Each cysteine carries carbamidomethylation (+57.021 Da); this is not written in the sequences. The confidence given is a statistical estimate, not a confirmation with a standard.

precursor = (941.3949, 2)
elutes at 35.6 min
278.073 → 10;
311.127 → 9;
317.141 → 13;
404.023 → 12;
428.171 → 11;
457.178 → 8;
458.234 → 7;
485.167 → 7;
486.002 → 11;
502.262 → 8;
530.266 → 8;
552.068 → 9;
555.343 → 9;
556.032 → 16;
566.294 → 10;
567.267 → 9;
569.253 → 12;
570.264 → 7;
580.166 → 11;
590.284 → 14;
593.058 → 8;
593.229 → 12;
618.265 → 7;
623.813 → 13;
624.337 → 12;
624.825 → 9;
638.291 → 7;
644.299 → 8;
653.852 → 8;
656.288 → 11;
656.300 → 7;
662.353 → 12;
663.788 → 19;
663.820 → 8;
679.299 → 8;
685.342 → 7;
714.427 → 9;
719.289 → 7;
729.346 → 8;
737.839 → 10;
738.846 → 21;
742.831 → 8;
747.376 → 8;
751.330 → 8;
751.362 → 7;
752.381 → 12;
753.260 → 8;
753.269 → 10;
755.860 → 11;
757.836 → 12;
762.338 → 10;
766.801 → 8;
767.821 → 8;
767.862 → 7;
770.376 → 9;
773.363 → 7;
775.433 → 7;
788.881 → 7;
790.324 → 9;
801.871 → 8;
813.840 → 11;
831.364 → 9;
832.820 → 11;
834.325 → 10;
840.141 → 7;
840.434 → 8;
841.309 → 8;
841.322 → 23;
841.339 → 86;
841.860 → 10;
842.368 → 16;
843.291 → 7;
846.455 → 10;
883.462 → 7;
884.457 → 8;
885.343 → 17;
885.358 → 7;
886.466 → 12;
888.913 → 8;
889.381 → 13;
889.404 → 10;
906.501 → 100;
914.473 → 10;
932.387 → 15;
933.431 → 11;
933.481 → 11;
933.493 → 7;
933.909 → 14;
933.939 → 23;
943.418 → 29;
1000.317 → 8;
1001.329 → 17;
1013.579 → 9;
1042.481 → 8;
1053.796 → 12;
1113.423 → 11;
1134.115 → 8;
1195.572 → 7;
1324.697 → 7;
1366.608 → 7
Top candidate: LSPNEDILCSCGNDCK
Conf.: probable, 90%
Formula: C73H120N22O30S3
Calculated mass: 1880.7703 Da
Share of listed intensity explained: 15%
Cleavages seen: 7 of 15
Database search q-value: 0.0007
Taxon: Candidatus Lokiarchaeum
Neutral mass: 1880.775 Da
Order not fixed by the main ion series: L1-S2, P3-D6, G12-K16
Marked peaks: y5 at 593.229; b6 at 656.288; b7-H2O at 751.362; y6 at 753.269; y14-NH3++ at 832.820; y14++ at 841.339; p-H2O++ at 932.387; y8 at 1000.317; b9 at 1042.481; y9 at 1113.423

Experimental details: Sample from Candidatus Lokiarchaeum ossiferum. Sample details: material: formaldehyde-crosslinked cell lysate; treatment: anti-Lokiactin antibody pull-down; extract: immunoprecipitation, on-bead digest. The peptides result from digestion with trypsin. Data were collected on timsTOF HT.